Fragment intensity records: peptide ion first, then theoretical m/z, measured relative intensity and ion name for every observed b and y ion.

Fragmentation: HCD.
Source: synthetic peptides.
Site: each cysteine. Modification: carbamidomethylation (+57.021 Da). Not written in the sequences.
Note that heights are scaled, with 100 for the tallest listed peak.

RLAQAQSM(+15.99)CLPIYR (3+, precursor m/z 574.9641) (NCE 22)
548.319 [100] <y4>
668.384 [24] <b6>
821.434 [23] <y6>
531.745 [21] <b9²⁺>
528.254 [20] <y8²⁺>
274.663 [17] <y4²⁺>
588.287 [17] <b10²⁺>
469.288 [13] <b4>
661.403 [13] <y5>
540.325 [12] <b5>
1055.501 [11] <y8>
484.738 [9] <y7²⁺>
451.729 [8] <b8²⁺>
378.212 [8] <b7²⁺>
755.416 [8] <b7>
270.666 [6] <b5²⁺>
334.696 [6] <b6²⁺>
338.182 [5] <y2>
968.469 [5] <y7>
1062.482 [5] <b9>
1175.566 [5] <b10>
902.451 [5] <b8>
175.119 [3] <y1>
411.221 [3] <y6²⁺>
627.802 [3] <y10²⁺>
592.284 [3] <y9²⁺>
341.230 [3] <b3>
235.148 [2] <b4²⁺>
331.205 [2] <y5²⁺>
451.266 [2] <y3>
636.813 [2] <b11²⁺>
693.355 [2] <b12²⁺>
270.192 [1] <b2>
691.831 [1] <y11²⁺>
774.887 [1] <b13²⁺>
1183.560 [1] <y9>
727.350 [1] <y12²⁺>

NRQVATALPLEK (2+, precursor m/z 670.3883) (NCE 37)
854.484 [100] <b8>
741.400 [76] <b7>
486.292 [58] <y4>
670.363 [47] <b6>
147.113 [36] <y1>
276.155 [31] <y2>
569.315 [19] <b5>
1193.664 [11] <b11>
371.204 [11] <b7²⁺>
1064.621 [10] <b10>
389.239 [10] <y3>
271.151 [8] <b2>
597.336 [5] <b11²⁺>
399.210 [4] <b3>
427.746 [4] <b8²⁺>
498.278 [3] <b4>
335.685 [3] <b6²⁺>
476.272 [3] <b9²⁺>
951.537 [3] <b9>
599.376 [3] <y5>

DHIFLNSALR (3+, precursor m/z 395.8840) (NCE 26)
288.203 [100] <y2>
446.272 [85] <y4>
366.177 [84] <b3>
513.246 [84] <b4>
253.093 [44] <b2>
560.315 [41] <y5>
359.240 [41] <y3>
175.119 [40] <y1>
626.330 [31] <b5>
740.373 [8] <b6>
223.640 [5] <y4²⁺>

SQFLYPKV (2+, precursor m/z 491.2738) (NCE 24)
766.450 [100] <y6>
216.098 [78] <b2>
343.234 [44] <y3>
506.297 [28] <y4>
619.381 [25] <y5>
363.166 [22] <b3>
476.250 [9] <b4>
639.314 [5] <b5>
246.181 [5] <y2>
447.758 [3] <y7²⁺>
383.729 [2] <y6²⁺>
118.086 [1] <y1>
736.366 [1] <b6>
432.734 [1] <b7²⁺>
864.461 [1] <b7>
894.508 [1] <y7>

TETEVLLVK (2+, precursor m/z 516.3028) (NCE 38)
147.113 [100] <y1>
231.098 [90] <b2>
801.508 [47] <y7>
246.181 [31] <y2>
359.265 [29] <y3>
571.418 [23] <y5>
472.349 [22] <y4>
700.460 [16] <y6>

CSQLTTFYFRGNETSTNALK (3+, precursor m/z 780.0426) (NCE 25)
925.458 [100] <y16²⁺>
982.000 [56] <y17²⁺>
1046.029 [50] <y18²⁺>
874.934 [44] <y15²⁺>
750.876 [26] <y13²⁺>
824.410 [22] <y14²⁺>
376.129 [18] <b3>
248.070 [14] <b2>
1089.545 [14] <y19²⁺>
147.113 [7] <y1>
489.213 [6] <b4>
977.490 [4] <y9>
669.344 [4] <y12²⁺>

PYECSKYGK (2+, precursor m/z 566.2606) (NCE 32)
871.398 [100] <y7>
147.113 [100] <y1>
1034.461 [96] <y8>
261.123 [70] <b2>
742.355 [52] <y6>
204.134 [47] <y2>
367.198 [39] <y3>
582.325 [27] <y5>
517.734 [26] <y8²⁺>
390.166 [21] <b3>
765.324 [17] <b6>
495.293 [14] <y4>
928.387 [7] <b7>

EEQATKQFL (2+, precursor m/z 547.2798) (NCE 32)
132.102 [100] <y1>
279.170 [86] <y2>
707.409 [80] <y6>
636.372 [73] <y5>
535.324 [65] <y4>
815.389 [59] <b7>
259.092 [45] <b2>
687.331 [38] <b6>
407.229 [30] <y3>
387.151 [21] <b3>
835.467 [21] <y7>
962.458 [13] <b8>
458.188 [12] <b4>
559.236 [11] <b5>
418.237 [6] <y7²⁺>
408.198 [3] <b7²⁺>

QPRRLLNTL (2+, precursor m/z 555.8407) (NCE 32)
538.321 [100] <b4>
490.293 [43] <b8²⁺>
233.150 [18] <y2>
439.770 [13] <b7²⁺>
491.811 [10] <y8²⁺>
132.102 [8] <y1>
443.285 [6] <y7²⁺>
729.462 [6] <y6>
382.748 [4] <b6²⁺>
269.664 [4] <b4²⁺>
460.277 [3] <y4>
326.206 [2] <b5²⁺>
347.193 [2] <y3>
365.235 [2] <y6²⁺>

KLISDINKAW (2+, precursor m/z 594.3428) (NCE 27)
492.298 [100] <b9²⁺>
946.499 [53] <y8>
833.415 [43] <y7>
276.134 [39] <y2>
205.097 [37] <y1>
912.551 [37] <b8>
355.270 [29] <b3>
1059.583 [28] <y9>
784.456 [20] <b7>
242.186 [20] <b2>
670.413 [17] <b6>
557.329 [16] <b5>
404.229 [12] <y3>
631.356 [12] <y5>
518.272 [11] <y4>
746.383 [9] <y6>
456.779 [8] <b8²⁺>
442.302 [6] <b4>
473.753 [1] <y8²⁺>

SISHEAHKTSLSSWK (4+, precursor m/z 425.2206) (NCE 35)
425.214 [100] <b4>
147.113 [96] <y1>
507.256 [71] <y4>
333.192 [46] <y2>
420.224 [43] <y3>
499.920 [38] <y13³⁺>
201.123 [37] <b2>
808.420 [26] <y7>
637.330 [24] <y11²⁺>
496.251 [23] <b9²⁺>
707.372 [21] <y6>
539.767 [20] <b10²⁺>
537.291 [19] <y9²⁺>
468.761 [19] <y8²⁺>
620.340 [18] <y5>

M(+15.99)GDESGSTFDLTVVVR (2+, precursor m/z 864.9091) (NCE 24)
1193.652 [100] <y11>
1280.684 [75] <y12>
373.256 [56] <y3>
1049.599 [54] <y9>
948.551 [47] <y8>
449.134 [43] <b4>
573.372 [39] <y5>
801.483 [38] <y7>
320.091 [38] <b3>
274.187 [37] <y2>
1136.631 [36] <y10>
205.064 [33] <b2>
1409.727 [33] <y13>
686.456 [31] <y6>
472.324 [28] <y4>
536.166 [26] <b5>
175.119 [24] <y1>
1356.562 [12] <b13>
1524.754 [10] <y14>
1554.699 [9] <b15>
1257.494 [9] <b12>
593.187 [8] <b6>
1043.362 [8] <b10>
1156.446 [7] <b11>
680.219 [7] <b7>
781.267 [6] <b8>

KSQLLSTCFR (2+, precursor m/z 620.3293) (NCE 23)
1111.556 [100] <y9>
670.298 [61] <y5>
783.382 [48] <y6>
896.466 [33] <y7>
570.361 [28] <b5>
1024.524 [27] <y8>
583.266 [18] <y4>
457.277 [8] <b4>
482.218 [8] <y3>
512.766 [6] <y8²⁺>
216.134 [5] <b2>